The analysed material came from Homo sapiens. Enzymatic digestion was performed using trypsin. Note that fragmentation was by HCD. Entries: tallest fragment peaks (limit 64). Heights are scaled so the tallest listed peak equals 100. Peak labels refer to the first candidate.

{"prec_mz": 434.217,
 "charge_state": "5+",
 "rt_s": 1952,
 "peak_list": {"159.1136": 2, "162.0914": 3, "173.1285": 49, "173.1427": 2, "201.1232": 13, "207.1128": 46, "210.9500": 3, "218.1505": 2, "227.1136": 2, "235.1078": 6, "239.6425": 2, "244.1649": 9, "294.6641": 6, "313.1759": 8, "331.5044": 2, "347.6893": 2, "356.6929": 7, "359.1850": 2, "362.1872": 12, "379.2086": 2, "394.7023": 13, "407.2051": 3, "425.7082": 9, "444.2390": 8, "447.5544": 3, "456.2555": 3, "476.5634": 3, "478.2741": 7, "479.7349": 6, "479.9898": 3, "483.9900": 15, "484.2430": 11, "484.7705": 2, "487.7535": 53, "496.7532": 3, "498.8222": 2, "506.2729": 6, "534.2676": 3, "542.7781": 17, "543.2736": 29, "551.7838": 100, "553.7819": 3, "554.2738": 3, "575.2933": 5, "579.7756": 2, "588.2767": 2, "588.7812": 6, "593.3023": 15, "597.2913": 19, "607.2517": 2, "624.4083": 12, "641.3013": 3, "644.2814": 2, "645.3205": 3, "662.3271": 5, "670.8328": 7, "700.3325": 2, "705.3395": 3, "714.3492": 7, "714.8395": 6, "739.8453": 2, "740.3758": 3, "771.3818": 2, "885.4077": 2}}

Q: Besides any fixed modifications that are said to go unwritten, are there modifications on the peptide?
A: No modification to report.

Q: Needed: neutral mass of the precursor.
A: 2166.049 Da; that is (m/z − 1.00728) times 5.

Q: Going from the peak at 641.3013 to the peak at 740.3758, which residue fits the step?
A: The step is 99.0745; valine (V) has residue mass 99.0684 and matches it.

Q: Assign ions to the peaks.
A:
201.1232: y2-NH3
207.1128: a2
218.1505: y2
235.1078: b2
331.5044: y8(3+)
407.2051: internal SRY
447.5544: y11(3+)
456.2555: y4
476.5634: y12(3+)
487.7535: y8-H2O(2+)
496.7532: y8(2+)
506.2729: internal SRYV
553.7819: y9(2+)
554.2738: internal FSRY
588.2767: b10(2+)
588.7812: y10-NH3(2+)
597.2913: y10(2+)
641.3013: b5
670.8328: y11(2+)
705.3395: y12-H2O(2+)
714.3492: y12(2+)
740.3758: b6

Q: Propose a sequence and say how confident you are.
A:
- SFSRYVSFSNHQRDHTAK: 0.99

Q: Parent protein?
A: Zinc finger protein 417 (ZNF417, Q8TAU3), residues 248 to 265 (other genes whose proteins hold it: 1).

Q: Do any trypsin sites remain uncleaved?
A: 2: after R4 and R13.

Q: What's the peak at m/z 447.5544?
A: The ion at m/z 447.5544 is y11(3+), corresponding to the last 11 residues (FSNHQRDHTAK), charge 3+.

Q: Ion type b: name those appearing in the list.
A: b2, b5, b6 and b10.